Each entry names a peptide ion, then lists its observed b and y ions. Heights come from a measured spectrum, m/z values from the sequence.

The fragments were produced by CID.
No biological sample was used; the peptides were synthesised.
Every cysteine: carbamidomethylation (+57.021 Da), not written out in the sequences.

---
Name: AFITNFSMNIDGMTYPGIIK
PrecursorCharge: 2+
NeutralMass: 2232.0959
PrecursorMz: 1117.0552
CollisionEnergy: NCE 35
msms:
  - [373.281, 2, "y3"]
  - [430.302, 3, "y4"]
  - [433.245, 4, "b4"]
  - [527.355, 100, "y5"]
  - [547.287, 4, "b5"]
  - [604.323, 1, "y11²⁺"]
  - [661.345, 3, "y12²⁺"]
  - [690.419, 39, "y6"]
  - [694.356, 13, "b6"]
  - [770.381, 3, "y14²⁺"]
  - [781.388, 12, "b7"]
  - [791.466, 48, "y7"]
  - [843.915, 3, "y15²⁺"]
  - [900.937, 7, "y16²⁺"]
  - [912.428, 6, "b8"]
  - [922.507, 12, "y8"]
  - [951.460, 22, "y17²⁺"]
  - [979.528, 42, "y9"]
  - [1026.471, 14, "b9"]
  - [1081.537, 12, "y19²⁺"]
  - [1094.555, 93, "y10"]
  - [1139.555, 31, "b10"]
  - [1207.639, 37, "y11"]
  - [1254.582, 22, "b11"]
  - [1311.604, 3, "b12"]
  - [1321.682, 51, "y12"]
  - [1442.644, 15, "b13"]
  - [1452.723, 26, "y13"]
  - [1539.755, 73, "y14"]
  - [1543.692, 25, "b14"]
  - [1686.823, 23, "y15"]
  - [1706.755, 63, "b15"]
  - [1800.866, 9, "y16"]
  - [1803.808, 1, "b16"]
  - [1901.914, 4, "y17"]
  - [1973.914, 14, "b18"]

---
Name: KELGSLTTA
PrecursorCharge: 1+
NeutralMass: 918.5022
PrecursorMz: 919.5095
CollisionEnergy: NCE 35
msms:
  - [258.145, 1, "b2"]
  - [371.229, 6, "b3"]
  - [405.234, 3, "y4"]
  - [428.250, 4, "b4"]
  - [492.266, 2, "y5"]
  - [515.282, 11, "b5"]
  - [549.288, 4, "y6"]
  - [628.366, 44, "b6"]
  - [662.372, 20, "y7"]
  - [729.414, 57, "b7"]
  - [791.415, 10, "y8"]
  - [830.462, 100, "b8"]

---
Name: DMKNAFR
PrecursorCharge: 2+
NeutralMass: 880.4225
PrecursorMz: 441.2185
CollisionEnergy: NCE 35
msms:
  - [175.119, 5, "y1"]
  - [245.110, 1, "b4²⁺"]
  - [247.075, 2, "b2"]
  - [254.137, 1, "y4²⁺"]
  - [318.185, 30, "y5²⁺"]
  - [322.187, 4, "y2"]
  - [354.163, 2, "b6²⁺"]
  - [375.170, 5, "b3"]
  - [383.705, 100, "y6²⁺"]
  - [393.224, 12, "y3"]
  - [489.213, 4, "b4"]
  - [507.267, 47, "y4"]
  - [560.250, 2, "b5"]
  - [635.362, 20, "y5"]
  - [707.318, 3, "b6"]
  - [766.403, 1, "y6"]

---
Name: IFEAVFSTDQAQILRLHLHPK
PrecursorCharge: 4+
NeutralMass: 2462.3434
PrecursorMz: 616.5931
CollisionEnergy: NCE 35
msms:
  - [191.116, 1, "y3²⁺"]
  - [211.127, 1, "y5³⁺"]
  - [244.166, 6, "y2"]
  - [248.822, 2, "y6³⁺"]
  - [261.160, 43, "b2"]
  - [300.856, 2, "y7³⁺"]
  - [316.187, 1, "y5²⁺"]
  - [376.245, 2, "y9³⁺"]
  - [381.224, 1, "y3"]
  - [390.202, 15, "b3"]
  - [418.931, 5, "y10³⁺"]
  - [442.610, 1, "y11³⁺"]
  - [450.780, 7, "y7²⁺"]
  - [461.239, 14, "b4"]
  - [485.297, 6, "y12³⁺"]
  - [494.309, 3, "y4"]
  - [507.322, 6, "y8²⁺"]
  - [557.321, 12, "y14³⁺"]
  - [560.308, 21, "b5"]
  - [563.864, 7, "y9²⁺"]
  - [586.332, 30, "y15³⁺"]
  - [627.893, 9, "y10²⁺"]
  - [631.367, 3, "y5"]
  - [635.355, 27, "y16³⁺"]
  - [663.412, 17, "y11²⁺"]
  - [668.378, 52, "y17³⁺"]
  - [692.057, 100, "y18³⁺"]
  - [695.049, 2, "b18³⁺"]
  - [707.376, 6, "b6"]
  - [727.441, 15, "y12²⁺"]
  - [740.736, 5, "b19³⁺"]
  - [744.452, 4, "y6"]
  - [773.087, 4, "b20³⁺"]
  - [784.094, 100, "y20³⁺"]
  - [784.955, 62, "y13²⁺"]
  - [794.408, 8, "b7"]
  - [860.457, 3, "b15²⁺"]
  - [878.995, 45, "y15²⁺"]
  - [895.456, 1, "b8"]
  - [900.553, 1, "y7"]
  - [1002.063, 13, "y17²⁺"]
  - [1010.483, 1, "b9"]
  - [1013.637, 1, "y8"]
  - [1102.103, 1, "y19²⁺"]
  - [1110.600, 1, "b19²⁺"]
  - [1126.721, 1, "y9"]
  - [1138.542, 1, "b10"]
  - [1175.637, 1, "y20²⁺"]
  - [1209.579, 1, "b11"]
  - [1337.637, 1, "b12"]

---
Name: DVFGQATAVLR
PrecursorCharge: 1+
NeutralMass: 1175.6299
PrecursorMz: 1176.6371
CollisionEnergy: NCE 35
msms:
  - [362.171, 1, "b3"]
  - [387.271, 1, "y3"]
  - [419.193, 1, "b4"]
  - [458.309, 2, "y4"]
  - [547.251, 1, "b5"]
  - [559.356, 2, "y5"]
  - [618.288, 2, "b6"]
  - [630.393, 2, "y6"]
  - [719.336, 1, "b7"]
  - [758.452, 2, "y7"]
  - [790.373, 2, "b8"]
  - [815.473, 3, "y8"]
  - [889.441, 3, "b9"]
  - [962.542, 3, "y9"]
  - [1002.525, 1, "b10"]
  - [1061.610, 100, "y10"]

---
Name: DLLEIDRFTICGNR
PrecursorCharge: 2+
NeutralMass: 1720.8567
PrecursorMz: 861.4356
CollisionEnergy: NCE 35
msms:
  - [289.162, 1, "y2"]
  - [342.202, 1, "b3"]
  - [346.183, 1, "y3"]
  - [428.232, 1, "b7²⁺"]
  - [471.245, 3, "b4"]
  - [506.214, 4, "y4"]
  - [512.261, 57, "y8²⁺"]
  - [552.290, 1, "b9²⁺"]
  - [569.775, 1, "y9²⁺"]
  - [584.329, 1, "b5"]
  - [608.832, 1, "b10²⁺"]
  - [619.298, 3, "y5"]
  - [626.317, 14, "y10²⁺"]
  - [688.848, 1, "b11²⁺"]
  - [690.838, 1, "y11²⁺"]
  - [699.356, 1, "b6"]
  - [717.358, 1, "b12²⁺"]
  - [720.346, 6, "y6"]
  - [747.380, 3, "y12²⁺"]
  - [774.380, 1, "b13²⁺"]
  - [803.922, 100, "y13²⁺"]
  - [855.457, 2, "b7"]
  - [867.414, 5, "y7"]
  - [1002.525, 2, "b8"]
  - [1023.515, 2, "y8"]
  - [1103.573, 2, "b9"]
  - [1138.542, 1, "y9"]
  - [1216.657, 7, "b10"]
  - [1251.626, 1, "y10"]
  - [1376.688, 3, "b11"]
  - [1433.709, 2, "b12"]
  - [1493.753, 1, "y12"]
  - [1547.752, 4, "b13"]

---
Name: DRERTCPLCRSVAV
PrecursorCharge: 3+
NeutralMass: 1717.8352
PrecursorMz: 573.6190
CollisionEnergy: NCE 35
msms:
  - [189.123, 5, "y2"]
  - [201.093, 2, "b3²⁺"]
  - [266.166, 1, "y5²⁺"]
  - [272.135, 5, "b2"]
  - [279.143, 6, "b4²⁺"]
  - [288.192, 2, "y3"]
  - [329.667, 6, "b5²⁺"]
  - [346.181, 2, "y6²⁺"]
  - [375.224, 1, "y4"]
  - [401.178, 11, "b3"]
  - [409.682, 9, "b6²⁺"]
  - [451.250, 24, "y8²⁺"]
  - [458.209, 13, "b7²⁺"]
  - [514.751, 100, "b8²⁺"]
  - [531.265, 7, "y9²⁺"]
  - [531.325, 7, "y5"]
  - [557.279, 7, "b4"]
  - [594.766, 4, "b9²⁺"]
  - [658.327, 4, "b5"]
  - [659.840, 13, "y11²⁺"]
  - [672.817, 3, "b10²⁺"]
  - [691.356, 24, "y6"]
  - [716.333, 5, "b11²⁺"]
  - [724.361, 25, "y12²⁺"]
  - [765.867, 2, "b12²⁺"]
  - [801.385, 17, "b13²⁺"]
  - [802.411, 11, "y13²⁺"]
  - [804.440, 7, "y7"]
  - [818.357, 1, "b6"]
  - [901.492, 24, "y8"]
  - [915.410, 7, "b7"]
  - [1028.494, 1, "b8"]
  - [1061.523, 3, "y9"]
  - [1162.571, 1, "y10"]
  - [1188.525, 1, "b9"]

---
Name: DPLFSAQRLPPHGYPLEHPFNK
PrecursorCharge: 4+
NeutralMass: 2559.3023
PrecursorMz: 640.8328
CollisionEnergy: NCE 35
msms:
  - [213.087, 9, "b2"]
  - [214.783, 3, "y5³⁺"]
  - [253.142, 2, "y4²⁺"]
  - [261.156, 5, "y2"]
  - [295.492, 1, "y7³⁺"]
  - [321.672, 6, "y5²⁺"]
  - [326.171, 36, "b3"]
  - [382.198, 1, "y9³⁺"]
  - [386.193, 2, "y6²⁺"]
  - [401.205, 2, "y10³⁺"]
  - [408.224, 6, "y3"]
  - [458.238, 44, "b8²⁺"]
  - [472.918, 32, "b13³⁺"]
  - [473.239, 32, "b4"]
  - [479.242, 6, "y12³⁺"]
  - [491.261, 37, "y8²⁺"]
  - [505.277, 62, "y4"]
  - [511.593, 87, "y13³⁺"]
  - [514.780, 19, "b9²⁺"]
  - [527.272, 12, "b14³⁺"]
  - [549.288, 7, "y14³⁺"]
  - [559.623, 4, "b15³⁺"]
  - [560.271, 21, "b5"]
  - [563.306, 14, "b10²⁺"]
  - [597.318, 7, "b16³⁺"]
  - [601.304, 28, "y10²⁺"]
  - [601.321, 28, "y15³⁺"]
  - [642.336, 1, "y5"]
  - [644.008, 3, "y16³⁺"]
  - [667.687, 31, "y17³⁺"]
  - [669.833, 26, "y11²⁺"]
  - [680.362, 15, "b12²⁺"]
  - [686.018, 51, "b18³⁺"]
  - [696.697, 75, "y18³⁺"]
  - [718.359, 38, "y12²⁺"]
  - [718.369, 38, "b19³⁺"]
  - [759.367, 14, "b7"]
  - [766.886, 100, "y13²⁺"]
  - [767.392, 100, "b20³⁺"]
  - [771.378, 14, "y6"]
  - [783.415, 72, "y20³⁺"]
  - [790.404, 35, "b14²⁺"]
  - [805.406, 1, "b21³⁺"]
  - [815.766, 2, "y21³⁺"]
  - [823.428, 10, "y14²⁺"]
  - [838.931, 20, "b15²⁺"]
  - [884.462, 5, "y7"]
  - [895.473, 7, "b16²⁺"]
  - [901.478, 2, "y15²⁺"]
  - [915.468, 9, "b8"]
  - [959.994, 38, "b17²⁺"]
  - [965.508, 2, "y16²⁺"]
  - [981.515, 42, "y8"]
  - [1001.026, 1, "y17²⁺"]
  - [1028.524, 34, "b18²⁺"]
  - [1028.552, 34, "b9"]
  - [1044.542, 4, "y18²⁺"]
  - [1077.050, 1, "b19²⁺"]
  - [1118.077, 1, "y19²⁺"]
  - [1125.605, 1, "b10"]
  - [1144.579, 3, "y9"]
  - [1174.619, 1, "y20²⁺"]
  - [1201.600, 8, "y10"]
  - [1338.659, 1, "y11"]
  - [1359.717, 1, "b12"]
  - [1435.712, 1, "y12"]
  - [1645.849, 1, "y14"]

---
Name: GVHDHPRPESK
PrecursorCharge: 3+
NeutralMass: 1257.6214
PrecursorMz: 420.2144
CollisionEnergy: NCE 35
msms:
  - [157.097, 7, "b2"]
  - [234.145, 26, "y2"]
  - [273.625, 6, "b5²⁺"]
  - [294.156, 8, "b3"]
  - [322.151, 1, "b6²⁺"]
  - [357.201, 4, "y6²⁺"]
  - [409.183, 100, "b4"]
  - [425.730, 6, "y7²⁺"]
  - [460.240, 7, "y4"]
  - [483.244, 25, "y8²⁺"]
  - [513.249, 83, "b9²⁺"]
  - [546.242, 6, "b5"]
  - [551.773, 51, "y9²⁺"]
  - [556.765, 11, "b10²⁺"]
  - [616.341, 2, "y5"]
  - [713.394, 7, "y6"]
  - [850.453, 2, "y7"]

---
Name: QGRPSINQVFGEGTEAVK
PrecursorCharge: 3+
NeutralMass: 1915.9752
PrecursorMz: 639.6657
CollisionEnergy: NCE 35
msms:
  - [220.124, 1, "b4²⁺"]
  - [246.181, 5, "y2"]
  - [274.158, 2, "y5²⁺"]
  - [317.218, 4, "y3"]
  - [342.188, 5, "b3"]
  - [367.190, 1, "y7²⁺"]
  - [377.204, 5, "b7²⁺"]
  - [395.701, 3, "y8²⁺"]
  - [439.241, 3, "b4"]
  - [441.233, 52, "b8²⁺"]
  - [446.261, 4, "y4"]
  - [469.235, 18, "y9²⁺"]
  - [490.767, 84, "b9²⁺"]
  - [518.769, 16, "y10²⁺"]
  - [526.273, 9, "b5"]
  - [547.309, 12, "y5"]
  - [564.301, 81, "b10²⁺"]
  - [582.798, 5, "y11²⁺"]
  - [592.812, 9, "b11²⁺"]
  - [604.330, 27, "y6"]
  - [657.333, 21, "b12²⁺"]
  - [685.844, 11, "b13²⁺"]
  - [696.362, 2, "y13²⁺"]
  - [733.373, 12, "y7"]
  - [736.368, 10, "b14²⁺"]
  - [788.404, 5, "y15²⁺"]
  - [790.394, 63, "y8"]
  - [800.889, 8, "b15²⁺"]
  - [836.408, 46, "b16²⁺"]
  - [866.455, 3, "y16²⁺"]
  - [881.459, 8, "b8"]
  - [885.942, 19, "b17²⁺"]
  - [894.966, 2, "y17²⁺"]
  - [937.463, 100, "y9"]
  - [980.527, 11, "b9"]
  - [1036.531, 12, "y10"]
  - [1127.596, 1, "b10"]
  - [1164.589, 1, "y11"]
  - [1184.617, 1, "b11"]